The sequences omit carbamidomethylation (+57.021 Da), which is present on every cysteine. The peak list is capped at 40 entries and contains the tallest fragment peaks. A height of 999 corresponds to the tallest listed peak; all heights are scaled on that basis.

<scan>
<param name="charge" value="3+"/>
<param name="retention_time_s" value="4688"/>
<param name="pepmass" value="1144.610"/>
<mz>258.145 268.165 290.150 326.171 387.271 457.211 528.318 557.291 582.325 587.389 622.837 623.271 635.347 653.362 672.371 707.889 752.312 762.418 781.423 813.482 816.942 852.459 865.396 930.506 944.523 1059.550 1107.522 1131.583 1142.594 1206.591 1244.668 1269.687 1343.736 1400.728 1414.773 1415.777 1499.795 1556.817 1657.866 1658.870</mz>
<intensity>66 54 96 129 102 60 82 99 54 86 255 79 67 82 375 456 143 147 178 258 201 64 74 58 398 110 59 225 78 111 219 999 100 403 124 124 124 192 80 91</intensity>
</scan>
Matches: {"FPLGISFPAGSGLVAFAAATGVMPLDMPESILVR": "probable", "PFLGISFPAGSGLVAFAAATGVMPLDMPESILVR": "unlikely"}
Mods: none
Elemental formula: C159H251N37O43S2
Theoretical neutral mass: 3430.8033 Da
Explained intensity: 66%
Protein match: Aconitate hydratase B (acnB, B6EL27)
Location: 499-532
Organism: Aliivibrio salmonicida
Measured neutral mass: 3430.808 Da
Residues whose order the peaks leave open: F1-I5, S6-F7, P8-A9, G10-G12, F16-A19, P24-L25, P28-E29, S30-I31, L32-R34
Labelled peaks for the leading candidate: 1269.687 is y11, 1400.728 is y12, 944.523 is y8, 813.482 is y7, 1131.583 is b12, 1244.668 is b13, 1556.817 is y14, 762.418 is b7, 326.171 is internal PLD, 1415.777 is b15 M+1, 1499.795 is y13, 1414.773 is b15, 1059.550 is y9, 387.271 is y3, 1343.736 is b14, 290.150 is internal AFA, 1658.870 is y15 M+1, 587.389 is y5, 528.318 is b5, 1657.866 is y15, 635.347 is y11++, 258.145 is internal GIS, 457.211 is internal MPLD, 930.506 is b9, 268.165 is internal PLG

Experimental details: The sample is from Aliivibrio salmonicida LFI1238. Sample conditions: strain: LFI1238; medium: minimal medium with 1% beta-chitin as sole carbon source; time: mid-exponential phase. Proteins were cut into peptides with trypsin. The measurements used Q Exactive as the mass spectrometer and HCD for fragmentation.